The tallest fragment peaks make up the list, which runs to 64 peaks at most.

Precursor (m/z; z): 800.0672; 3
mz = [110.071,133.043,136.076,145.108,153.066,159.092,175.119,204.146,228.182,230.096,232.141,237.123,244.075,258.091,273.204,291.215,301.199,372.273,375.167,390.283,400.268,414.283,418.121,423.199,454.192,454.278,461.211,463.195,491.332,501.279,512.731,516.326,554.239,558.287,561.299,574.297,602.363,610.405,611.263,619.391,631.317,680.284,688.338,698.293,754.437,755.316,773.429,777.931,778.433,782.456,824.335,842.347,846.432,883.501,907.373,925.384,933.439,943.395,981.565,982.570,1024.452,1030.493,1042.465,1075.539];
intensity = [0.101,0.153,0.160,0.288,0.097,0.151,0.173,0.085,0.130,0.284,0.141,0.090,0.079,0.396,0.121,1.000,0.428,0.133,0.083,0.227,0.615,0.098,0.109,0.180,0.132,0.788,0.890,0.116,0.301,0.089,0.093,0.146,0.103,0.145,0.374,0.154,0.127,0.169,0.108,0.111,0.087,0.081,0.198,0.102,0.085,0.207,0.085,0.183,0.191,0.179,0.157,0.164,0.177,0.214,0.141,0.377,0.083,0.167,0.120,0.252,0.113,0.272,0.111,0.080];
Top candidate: (itraq4)-YDMGSGSTVC(cam)TIVTYQTVK(itraq4)
Posterior probability: 99%
Modified residues: an iTRAQ 4-plex tag on the N-terminus, carbamidomethylation on C10 and an iTRAQ 4-plex tag on K19
Formula: C98[13C]6H168N24[15N]2O34S2
Calculated monoisotopic mass: 2397.1800 Da
Precursor error: -0.1 ppm
Explained intensity: 40%
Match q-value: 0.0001
Source protein: Hypoxia up-regulated protein 1 (Hyou1, Q9JKR6)
Location: 231-249
Protein's organism: Mus musculus
Peptide ends: one end was not made by the enzyme
Order not shown by the fragments: Y1-D2, C10-I12
Assignments: 291.215 [y1], 390.283 [y2], 491.332 [y3], 619.391 [y4], 782.456 [y5], 883.501 [y6], 982.570 [y7], 423.199 [b2], 554.239 [b3], 611.263 [b4], 698.293 [b5], 755.316 [b6], 842.347 [b7], 943.395 [b8], 1042.465 [b9], 273.204 [y1-H2O], 372.273 [y2-H2O], 602.363 [y4-NH3], 680.284 [b5-H2O], 824.335 [b7-H2O], 925.384 [b8-H2O], 1024.452 [b9-H2O], 375.167 [internal-C(cam)TI], 133.043 [imm(C(cam))], 136.076 [imm(Y)], 145.108 [cleaved tag]

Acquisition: Taxonomy: Mus musculus. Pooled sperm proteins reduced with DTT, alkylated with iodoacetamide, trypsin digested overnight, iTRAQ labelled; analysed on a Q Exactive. The sample: material: sperm; itraq mix: Cmtm4 knockout and wild type. The digestion used trypsin. MS/MS acquired on Q Exactive.